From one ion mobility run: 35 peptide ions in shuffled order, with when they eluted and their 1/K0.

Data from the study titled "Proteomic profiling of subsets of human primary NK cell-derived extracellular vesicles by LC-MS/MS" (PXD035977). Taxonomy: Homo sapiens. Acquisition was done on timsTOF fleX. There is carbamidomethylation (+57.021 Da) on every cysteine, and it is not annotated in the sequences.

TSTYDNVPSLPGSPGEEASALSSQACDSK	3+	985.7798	33.0	1.169
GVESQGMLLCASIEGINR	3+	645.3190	37.7	0.890
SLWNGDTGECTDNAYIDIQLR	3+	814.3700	42.7	0.975
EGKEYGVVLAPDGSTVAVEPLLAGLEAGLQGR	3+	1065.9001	57.7	1.114
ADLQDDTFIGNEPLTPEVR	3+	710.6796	38.0	0.899
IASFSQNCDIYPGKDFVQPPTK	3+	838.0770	30.3	1.058
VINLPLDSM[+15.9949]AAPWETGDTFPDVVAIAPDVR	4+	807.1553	58.3	1.039
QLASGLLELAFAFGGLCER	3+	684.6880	63.5	0.976
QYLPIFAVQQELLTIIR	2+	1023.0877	65.3	1.213
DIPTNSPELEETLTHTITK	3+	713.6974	35.4	0.945
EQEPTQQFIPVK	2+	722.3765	24.2	0.970
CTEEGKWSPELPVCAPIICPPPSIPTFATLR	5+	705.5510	54.8	0.989
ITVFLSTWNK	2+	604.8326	34.8	0.900
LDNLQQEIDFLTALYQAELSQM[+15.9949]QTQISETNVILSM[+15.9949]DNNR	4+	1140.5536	65.2	1.258
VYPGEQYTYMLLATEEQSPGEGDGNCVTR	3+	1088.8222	46.0	1.096
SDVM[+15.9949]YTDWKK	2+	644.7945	12.0	0.947
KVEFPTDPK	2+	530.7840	12.0	0.859
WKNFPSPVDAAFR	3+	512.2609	30.7	0.855
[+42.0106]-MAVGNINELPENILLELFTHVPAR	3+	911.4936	64.5	1.122
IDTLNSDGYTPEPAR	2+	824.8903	20.7	1.055
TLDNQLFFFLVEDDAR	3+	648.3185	57.8	0.912
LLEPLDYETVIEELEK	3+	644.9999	57.7	0.908
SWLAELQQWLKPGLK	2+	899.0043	55.6	1.181
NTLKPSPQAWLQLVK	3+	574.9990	36.7	0.890
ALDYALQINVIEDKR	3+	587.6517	33.0	0.876
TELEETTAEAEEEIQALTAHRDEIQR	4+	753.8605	42.7	0.950
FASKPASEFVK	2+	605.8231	12.4	0.955
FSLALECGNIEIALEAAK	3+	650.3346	51.0	0.906
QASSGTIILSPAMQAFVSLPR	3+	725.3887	53.7	0.986
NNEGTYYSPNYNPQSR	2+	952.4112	16.4	1.084
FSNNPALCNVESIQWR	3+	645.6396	34.6	0.883
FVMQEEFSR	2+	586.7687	23.6	0.877
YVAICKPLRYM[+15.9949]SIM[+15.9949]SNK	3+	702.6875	34.5	0.956
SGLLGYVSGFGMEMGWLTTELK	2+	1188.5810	63.5	1.267
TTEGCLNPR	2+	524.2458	8.6	0.857